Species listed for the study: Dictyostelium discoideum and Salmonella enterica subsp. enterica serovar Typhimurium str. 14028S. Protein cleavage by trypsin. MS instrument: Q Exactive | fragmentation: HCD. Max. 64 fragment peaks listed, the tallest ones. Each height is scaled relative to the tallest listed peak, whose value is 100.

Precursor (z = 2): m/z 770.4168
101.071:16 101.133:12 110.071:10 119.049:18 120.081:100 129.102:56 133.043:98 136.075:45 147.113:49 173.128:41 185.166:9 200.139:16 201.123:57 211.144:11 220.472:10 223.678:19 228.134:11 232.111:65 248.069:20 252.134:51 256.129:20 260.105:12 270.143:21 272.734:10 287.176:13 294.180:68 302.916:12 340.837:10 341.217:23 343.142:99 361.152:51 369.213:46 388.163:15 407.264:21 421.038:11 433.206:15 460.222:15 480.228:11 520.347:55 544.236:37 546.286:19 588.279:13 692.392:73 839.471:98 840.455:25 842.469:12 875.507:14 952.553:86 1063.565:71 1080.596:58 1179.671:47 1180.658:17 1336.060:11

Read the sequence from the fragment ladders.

The precursor ion at m/z 770.4168 carries charge 2+, so its neutral mass is 1538.819 Da.

y fragments, read from the C-terminus, starting with one water and one proton (19.018):
y1 147.113: +128.095 = K
y2 294.180: +147.067 = F
y3 407.264: +113.084 = L/I
y4 520.347: +113.083 = L/I
y6 692.392: +172.045 = a gap (could be D + G, in either order)
y7 839.471: +147.079 = F
y8 952.553: +113.082 = L/I
y9 1080.596: +128.043 = Q
y10 1179.671: +99.075 = V
End of the y ladder to MH+: 360.16 = an unassigned stretch

Beginning at a proton (1.007), read the b ions from the N-terminus:
b2 201.123: +200.116 = a gap (could be L/I + S, or T + V, in either order)
b3 361.152: +160.029 = C(+57.02)
b4 460.222: +99.070 = V
b5 588.279: +128.057 = Q

These singly charged ions give only part of the sequence: <gap 200.116>C[Carbamidomethyl]VQLF<gap 172.045>LLFK. L is written for L/I.

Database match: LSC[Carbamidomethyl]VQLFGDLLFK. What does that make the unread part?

LS weighs 200.116, for the gap of 200.116.
GD weighs 172.048, for the gap of 172.045.
Total: 1538.817 Da calculated, 1538.819 Da from the precursor.

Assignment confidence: 0.99
Fragment ions:
- immonium Q, 101.071
- immonium F, 120.081
- y1-H2O, 129.102
- immonium C(cam), 133.043
- y1, 147.113
- a2, 173.128
- int VQ-CO, 200.139
- b2, 201.123
- int VQ, 228.134
- int C[Carbamidomethyl]V-CO, 232.111
- int SC[Carbamidomethyl], 248.069
- int C[Carbamidomethyl]V, 260.105
- y2, 294.180
- int VQL, 341.217
- b3-H2O, 343.142
- b3, 361.152
- int C[Carbamidomethyl]VQ, 388.163
- y3, 407.264
- int LFGD, 433.206
- b4, 460.222
- y4, 520.347
- b5, 588.279
- y6, 692.392
- y7, 839.471
- y8, 952.553
- y9-NH3, 1063.565
- y9, 1080.596
- y10, 1179.671